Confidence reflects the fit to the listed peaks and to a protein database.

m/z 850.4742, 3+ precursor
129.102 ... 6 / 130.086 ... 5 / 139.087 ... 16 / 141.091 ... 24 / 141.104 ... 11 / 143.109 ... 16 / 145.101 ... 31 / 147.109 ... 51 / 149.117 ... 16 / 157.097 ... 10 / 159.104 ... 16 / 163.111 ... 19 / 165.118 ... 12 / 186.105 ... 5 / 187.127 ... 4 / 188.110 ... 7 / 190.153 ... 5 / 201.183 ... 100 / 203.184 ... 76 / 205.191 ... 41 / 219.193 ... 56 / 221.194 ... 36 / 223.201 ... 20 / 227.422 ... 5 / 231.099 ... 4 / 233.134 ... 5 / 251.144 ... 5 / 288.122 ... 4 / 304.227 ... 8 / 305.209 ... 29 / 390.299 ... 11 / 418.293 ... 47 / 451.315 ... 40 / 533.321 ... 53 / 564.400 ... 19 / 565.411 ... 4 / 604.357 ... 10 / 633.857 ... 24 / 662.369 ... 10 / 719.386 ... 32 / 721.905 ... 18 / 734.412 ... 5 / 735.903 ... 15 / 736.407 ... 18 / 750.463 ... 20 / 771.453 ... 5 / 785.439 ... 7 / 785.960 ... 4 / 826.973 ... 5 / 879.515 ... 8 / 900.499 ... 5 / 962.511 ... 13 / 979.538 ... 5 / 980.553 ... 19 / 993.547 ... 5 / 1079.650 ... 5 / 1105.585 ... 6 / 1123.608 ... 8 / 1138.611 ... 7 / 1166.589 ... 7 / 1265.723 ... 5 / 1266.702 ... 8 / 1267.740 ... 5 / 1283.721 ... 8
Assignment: (+304.21)-IDADK(+304.21)DGFVTEGELK(+304.21) - 0.99
Mods: an iTRAQ 8-plex tag on the N-terminus, an iTRAQ 8-plex tag on K5 and an iTRAQ 8-plex tag on K15 | Formula: C92[13C]21H185N26[15N]3O36 | Theoretical neutral mass: 2548.4153 Da | Precursor error: -5.7 ppm | Backbone bonds with an ion: 12 of 14 | Residues whose order the peaks leave open: K5-D6, G12-E13
Assignments:
129.102 ... 6 ? / 130.086 ... 5 ? / 139.087 ... 16 ? / 141.091 ... 24 ? / 141.104 ... 11 ? / 143.109 ... 16 ? / 145.101 ... 31 ? / 147.109 ... 51 ? / 149.117 ... 16 ? / 157.097 ... 10 ? / 159.104 ... 16 ? / 163.111 ... 19 ? / 165.118 ... 12 ? / 186.105 ... 5 ? / 187.127 ... 4 ? / 188.110 ... 7 ? / 190.153 ... 5 ? / 201.183 ... 100 ? / 203.184 ... 76 ? / 205.191 ... 41 ? / 219.193 ... 56 ? / 221.194 ... 36 ? / 223.201 ... 20 ? / 227.422 ... 5 ? / 231.099 ... 4 ? / 233.134 ... 5 ? / 251.144 ... 5 ? / 288.122 ... 4 ? / 304.227 ... 8 ? / 305.209 ... 29 tag ion / 390.299 ... 11 a_1 / 418.293 ... 47 b_1 / 451.315 ... 40 y_1 / 533.321 ... 53 b_2 / 564.400 ... 19 y_2 / 565.411 ... 4 ? / 604.357 ... 10 b_3 / 633.857 ... 24 b_6^2 / 662.369 ... 10 b_7^2 / 719.386 ... 32 b_4 / 721.905 ... 18 ? / 734.412 ... 5 ? / 735.903 ... 15 b_8^2 / 736.407 ... 18 b_8^2 isotope / 750.463 ... 20 y_4 / 771.453 ... 5 ? / 785.439 ... 7 b_9^2 / 785.960 ... 4 ? / 826.973 ... 5 ? / 879.515 ... 8 y_5 / 900.499 ... 5 ? / 962.511 ... 13 ? / 979.538 ... 5 ? / 980.553 ... 19 y_6 / 993.547 ... 5 ? / 1079.650 ... 5 ? / 1105.585 ... 6 ? / 1123.608 ... 8 ? / 1138.611 ... 7 ? / 1166.589 ... 7 ? / 1265.723 ... 5 ? / 1266.702 ... 8 b_6 / 1267.740 ... 5 ? / 1283.721 ... 8 y_9

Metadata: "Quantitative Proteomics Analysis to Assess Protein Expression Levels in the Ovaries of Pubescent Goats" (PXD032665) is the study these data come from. Species sampled: Capra hircus. Experimental condition: strain: Anhui white goat; material: ovary; itraq mix: prepubertal and pubertal ovaries. Enzymatic digestion was performed using trypsin. Acquisition was done on Q Exactive HF.